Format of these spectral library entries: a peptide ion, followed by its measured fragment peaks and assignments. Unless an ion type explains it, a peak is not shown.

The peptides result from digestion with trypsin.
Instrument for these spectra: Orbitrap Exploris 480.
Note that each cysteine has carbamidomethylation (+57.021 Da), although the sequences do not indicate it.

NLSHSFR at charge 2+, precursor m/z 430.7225
110.0712: 80 = Imm-H / 120.0807: 257 = Imm-F / 175.1188: 56 = y1 / 200.1394: 354 = a2 / 225.0984: 41 = int(SH) / 228.1346: 66 = b2 / 373.7011: 54 = y6^2 / 409.2194: 162 = y3 /
546.2776: 386 = y4 / 615.3005: 87 = y5-H2O / 633.3098: 999 = y5 / 746.3928: 45 = y6 / 860.4354: 100 = prec
Match confidence: 98%